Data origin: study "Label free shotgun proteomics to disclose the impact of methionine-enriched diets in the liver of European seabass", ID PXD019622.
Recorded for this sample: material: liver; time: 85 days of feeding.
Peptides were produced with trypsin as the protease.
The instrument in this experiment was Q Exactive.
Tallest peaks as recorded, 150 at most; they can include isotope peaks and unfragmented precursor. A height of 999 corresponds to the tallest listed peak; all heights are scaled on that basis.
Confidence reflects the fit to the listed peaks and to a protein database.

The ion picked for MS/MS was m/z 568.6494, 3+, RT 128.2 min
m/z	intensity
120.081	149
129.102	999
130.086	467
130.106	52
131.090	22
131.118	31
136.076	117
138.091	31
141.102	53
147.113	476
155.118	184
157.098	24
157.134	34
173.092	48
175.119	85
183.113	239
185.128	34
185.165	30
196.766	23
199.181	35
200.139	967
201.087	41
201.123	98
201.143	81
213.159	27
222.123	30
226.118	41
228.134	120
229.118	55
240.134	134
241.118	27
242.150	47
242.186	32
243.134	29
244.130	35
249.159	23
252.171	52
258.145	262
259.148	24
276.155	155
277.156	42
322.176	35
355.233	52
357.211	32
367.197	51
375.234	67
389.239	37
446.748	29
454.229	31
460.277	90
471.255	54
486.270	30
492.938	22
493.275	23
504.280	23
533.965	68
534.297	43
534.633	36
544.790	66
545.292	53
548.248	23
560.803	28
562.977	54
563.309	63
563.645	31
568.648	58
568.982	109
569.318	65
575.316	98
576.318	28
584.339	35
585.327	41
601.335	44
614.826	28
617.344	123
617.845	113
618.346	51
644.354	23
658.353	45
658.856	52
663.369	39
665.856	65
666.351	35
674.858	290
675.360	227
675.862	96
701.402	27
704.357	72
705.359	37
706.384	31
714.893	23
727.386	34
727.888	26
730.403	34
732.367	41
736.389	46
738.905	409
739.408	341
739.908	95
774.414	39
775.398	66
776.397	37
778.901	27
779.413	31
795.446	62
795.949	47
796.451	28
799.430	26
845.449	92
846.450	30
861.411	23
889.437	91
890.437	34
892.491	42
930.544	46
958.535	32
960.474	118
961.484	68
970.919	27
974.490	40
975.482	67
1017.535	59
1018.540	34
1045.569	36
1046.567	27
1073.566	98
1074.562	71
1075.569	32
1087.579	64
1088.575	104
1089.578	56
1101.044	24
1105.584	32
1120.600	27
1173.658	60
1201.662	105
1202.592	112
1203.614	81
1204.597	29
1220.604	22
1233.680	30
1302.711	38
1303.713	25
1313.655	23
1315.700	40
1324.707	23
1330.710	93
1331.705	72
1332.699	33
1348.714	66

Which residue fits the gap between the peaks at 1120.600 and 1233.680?
It works out to 113.080, which fits leucine or isoleucine (L/I) (residue mass 113.084).

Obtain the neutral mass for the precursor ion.
(m/z − 1.00728) × 3 = 1702.926 Da.

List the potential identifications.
{"NLKDLLDRFEALEK": "99%"}

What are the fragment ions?
147.11 y1
276.16 y2
389.24 y3
460.28 y4
736.39 y6
892.49 y7
446.75 y7++
1120.60 y9
560.80 y9++
1233.68 y10
617.34 y10++
1348.71 y11
674.86 y11++
738.91 y12++
492.94 y12+++
795.45 y13++
228.13 b2
471.26 b4
584.34 b5
1315.70 b11
658.35 b11++
714.89 b12++
779.41 b13++
129.10 y1-H2O
130.09 y1-NH3
258.15 y2-H2O
1330.71 y11-H2O
665.86 y11-H2O++
454.23 b4-NH3
706.38 b12-NH3++
200.14 a2
562.98 precursor-NH3+++
568.65 precursor+++
157.13 AL-CO internal
173.09 EA-CO internal
185.13 AL internal
201.09 EA internal
201.12 DL-CO internal
229.12 DL internal
242.19 LK internal
243.13 LE internal
244.13 KD internal
357.21 LKD internal
548.25 DRFE internal
120.08 imm. F
130.11 y1-H2O iso1
131.09 y1-NH3 iso1
201.14 a2 iso1
259.15 y2-H2O iso1
277.16 y2 iso1
493.28 y12+++ iso1
563.31 precursor-NH3+++ iso1
563.65 precursor-NH3+++ iso2
568.98 precursor+++ iso1
569.32 precursor+++ iso2
617.85 y10++ iso1
618.35 y10++ iso2
658.86 b11++ iso1
666.35 y11-H2O++ iso1
675.36 y11++ iso1
675.86 y11++ iso2
739.41 y12++ iso1
739.91 y12++ iso2
795.95 y13++ iso1
796.45 y13++ iso2
1331.71 y11-H2O iso1
1332.70 y11-H2O iso2
Apparently also in the isolation window: LQLIMEAEAEAESIR (3+), giving y1 175.12, b2 242.15, b3 355.23, y3 375.23, y4 504.28, y5 575.32, y6 704.36, y7 775.40